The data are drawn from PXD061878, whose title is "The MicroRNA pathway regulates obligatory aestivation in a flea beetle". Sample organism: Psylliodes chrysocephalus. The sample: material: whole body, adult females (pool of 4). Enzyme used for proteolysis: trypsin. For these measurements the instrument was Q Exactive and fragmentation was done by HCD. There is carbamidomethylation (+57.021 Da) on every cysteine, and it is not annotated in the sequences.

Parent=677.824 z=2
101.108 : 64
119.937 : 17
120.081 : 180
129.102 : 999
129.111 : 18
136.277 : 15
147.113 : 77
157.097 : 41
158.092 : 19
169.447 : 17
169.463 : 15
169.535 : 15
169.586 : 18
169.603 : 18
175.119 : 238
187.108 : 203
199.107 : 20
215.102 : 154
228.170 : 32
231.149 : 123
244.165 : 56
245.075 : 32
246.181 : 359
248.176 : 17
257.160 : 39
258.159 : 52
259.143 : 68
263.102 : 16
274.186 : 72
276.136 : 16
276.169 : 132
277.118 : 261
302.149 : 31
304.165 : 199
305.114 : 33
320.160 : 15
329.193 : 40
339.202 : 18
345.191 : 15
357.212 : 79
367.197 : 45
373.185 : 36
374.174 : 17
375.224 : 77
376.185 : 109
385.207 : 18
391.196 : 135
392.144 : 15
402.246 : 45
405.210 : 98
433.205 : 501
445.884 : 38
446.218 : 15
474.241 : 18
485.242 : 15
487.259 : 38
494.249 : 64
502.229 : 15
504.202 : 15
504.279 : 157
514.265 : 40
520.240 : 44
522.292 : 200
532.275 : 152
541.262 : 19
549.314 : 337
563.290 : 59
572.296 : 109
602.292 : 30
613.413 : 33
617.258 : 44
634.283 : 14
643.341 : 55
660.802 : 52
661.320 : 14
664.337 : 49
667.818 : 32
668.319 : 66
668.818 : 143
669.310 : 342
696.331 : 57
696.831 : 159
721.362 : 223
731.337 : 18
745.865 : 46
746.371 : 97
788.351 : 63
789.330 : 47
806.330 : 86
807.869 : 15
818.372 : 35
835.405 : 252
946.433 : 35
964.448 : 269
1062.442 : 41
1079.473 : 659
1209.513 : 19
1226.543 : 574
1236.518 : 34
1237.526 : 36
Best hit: KFDENGDFQVR
Probability: 0.99
Modified residues: none
Formula: C59H87N17O20
Calculated mass: 1353.6313 Da
Explained intensity: 44%
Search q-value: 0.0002
From protein: GH18 domain-containing protein (PSYICH_LOCUS14918, A0A9P0D5I4)
Protein positions: 300-310
Protein's organism: Psylliodes chrysocephalus
Observed mass: 1353.633 Da
Order not shown by the fragments: none
Annotation: {"a1": 101.108, "Imm-F": 120.081, "y1-NH3": 158.092, "y1": 175.119, "int(DE)": 245.075, "a2": 248.176, "y2-NH3": 257.160, "b2-H2O": 258.159, "b2-NH3": 259.143, "int(FD)": 263.102, "y2": 274.186, "int(FQ)": 276.136, "b2": 276.169, "b3-H2O": 373.185, "b3-NH3": 374.174, "b3": 391.196, "int(FDE)": 392.144, "y3": 402.246, "b4-H2O": 502.229, "b4": 520.240, "y4": 549.314, "b5-NH3": 617.258, "b5": 634.283, "y5": 664.337, "p-H2O(2+)": 668.818, "p-NH3(2+)": 669.310, "y6": 721.362, "b7": 806.330, "y7-NH3": 818.372, "y7": 835.405, "y8-H2O": 946.433, "y8": 964.448, "y9-NH3": 1062.442, "y9": 1079.473, "y10-NH3": 1209.513, "y10": 1226.543}